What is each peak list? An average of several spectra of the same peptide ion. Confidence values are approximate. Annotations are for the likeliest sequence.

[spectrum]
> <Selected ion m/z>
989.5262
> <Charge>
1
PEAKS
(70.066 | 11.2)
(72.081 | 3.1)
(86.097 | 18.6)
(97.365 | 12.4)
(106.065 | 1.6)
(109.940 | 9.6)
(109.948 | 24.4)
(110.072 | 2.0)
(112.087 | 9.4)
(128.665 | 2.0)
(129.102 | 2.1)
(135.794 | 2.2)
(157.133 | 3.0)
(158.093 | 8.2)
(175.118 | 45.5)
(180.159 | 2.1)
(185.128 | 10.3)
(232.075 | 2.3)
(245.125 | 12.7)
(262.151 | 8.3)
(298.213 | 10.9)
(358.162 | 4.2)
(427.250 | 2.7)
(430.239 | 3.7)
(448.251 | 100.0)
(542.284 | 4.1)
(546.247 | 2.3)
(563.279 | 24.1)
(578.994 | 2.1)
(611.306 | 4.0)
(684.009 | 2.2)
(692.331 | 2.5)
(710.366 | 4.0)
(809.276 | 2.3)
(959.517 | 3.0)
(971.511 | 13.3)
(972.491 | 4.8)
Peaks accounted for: imm(V) = 72.081, imm(L/I) = 86.097, imm(R-NH3) = 112.087, a2 = 157.133, y1 = 175.118, b2 = 185.128, y2 = 262.151, b3 = 298.213, int(IED) = 358.162, b4 = 427.250, y4-H2O = 430.239, y4 = 448.251, b5 = 542.284, y5-NH3 = 546.247, y5 = 563.279, b6-H2O = 611.306, y6 = 692.331, b7-H2O = 710.366, precursor-H2O = 971.511, precursor-NH3 = 972.491
Putative peptide: ALIEDSVSR
Chance of being right: 99%
Mods: none
Elemental formula: C41H72N12O16
Calculated mass: 988.5189 Da
Bonds covered: 6 of 8
Protein's organism: Escherichia coli
Order taken from the database: A1-L2, S6-V7

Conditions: Sample organism: Escherichia coli. Ions fragmented via HCD.